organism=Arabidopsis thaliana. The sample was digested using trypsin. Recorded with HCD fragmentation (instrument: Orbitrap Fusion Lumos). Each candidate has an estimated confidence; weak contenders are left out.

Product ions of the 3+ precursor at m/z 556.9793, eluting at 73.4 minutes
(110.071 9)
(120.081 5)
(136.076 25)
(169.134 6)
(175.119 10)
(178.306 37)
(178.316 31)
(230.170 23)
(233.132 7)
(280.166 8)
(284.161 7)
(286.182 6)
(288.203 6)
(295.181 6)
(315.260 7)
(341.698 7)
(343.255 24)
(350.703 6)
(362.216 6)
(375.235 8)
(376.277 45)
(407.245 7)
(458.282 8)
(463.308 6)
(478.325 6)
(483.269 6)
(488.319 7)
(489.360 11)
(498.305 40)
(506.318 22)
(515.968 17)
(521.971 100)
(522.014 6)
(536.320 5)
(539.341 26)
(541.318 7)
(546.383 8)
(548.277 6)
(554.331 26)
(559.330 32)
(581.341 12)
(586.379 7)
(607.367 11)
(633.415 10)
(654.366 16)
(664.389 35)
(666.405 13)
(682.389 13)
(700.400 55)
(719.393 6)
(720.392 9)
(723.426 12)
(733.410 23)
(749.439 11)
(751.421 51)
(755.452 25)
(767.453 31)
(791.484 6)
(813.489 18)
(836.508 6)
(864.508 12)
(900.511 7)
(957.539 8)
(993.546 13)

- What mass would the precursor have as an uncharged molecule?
  The m/z less the proton mass (1.00728), all multiplied by 3, is 1667.916 Da.

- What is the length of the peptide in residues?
  Residues: 10.

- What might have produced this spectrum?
  [+229.1629]-DITPVM[+15.9949]LDYK[+229.1629]
Est. probability: 95%

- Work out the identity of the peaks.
  136.076,immonium Y
230.170,whole tag
376.277,y1
458.282,b2
539.341,y2
541.318,b3-H2O
559.330,b3
654.366,y3
749.439,y4-H2O
755.452,b5
767.453,y4
Probable co-eluting peptide: [+229.1629]-LPPETLSASGLK[+229.1629] (3+, m/z 557.67): y2 489.360, y3 546.383, y4 633.415, b4 666.405, y6 791.484